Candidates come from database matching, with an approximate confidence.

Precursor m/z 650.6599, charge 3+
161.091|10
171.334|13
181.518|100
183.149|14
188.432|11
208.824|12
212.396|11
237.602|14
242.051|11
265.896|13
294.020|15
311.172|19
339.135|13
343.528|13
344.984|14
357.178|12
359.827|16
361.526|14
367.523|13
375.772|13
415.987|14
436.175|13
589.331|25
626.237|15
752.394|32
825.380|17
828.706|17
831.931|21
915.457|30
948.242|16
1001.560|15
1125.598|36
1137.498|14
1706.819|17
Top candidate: EGGIGTFYPLYYTLAER
Match confidence: 90%
Also possible: none found
Molecular formula: C92H132N20O27 | Error: +0.4 ppm | Intensity explained: 24% | Backbone bonds with an ion: 5 of 16 | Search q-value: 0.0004 | Species: Chlamydomonas reinhardtii | Observed mass: 1948.958 Da | Residues whose order the peaks leave open: E1-I4, G5-Y8, P9-L10, T13-R17
Annotation:
- 357.18: b_4
- 589.33: y_5
- 752.39: y_6
- 825.38: b_8
- 915.46: y_7
- 1125.60: y_9

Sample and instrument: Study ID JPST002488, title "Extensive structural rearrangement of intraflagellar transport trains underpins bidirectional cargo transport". The biological material was derived from Chlamydomonas reinhardtii. Sample conditions: strain: CC-4422 (dhc1b-3, mt+); genotype: dhc1b-3 temperature-sensitive dynein-2 heavy chain mutant; material: cilia; treatment: 34 °C for 10 hours, in situ DSSO cross-linking; medium: Tris-acetate-phosphate (TAP); extract: DSSO cross-linked peptides, size exclusion chromatography fraction; fraction: SEC C4. Peptides were generated by digestion with trypsin. Instrument | Orbitrap Eclipse.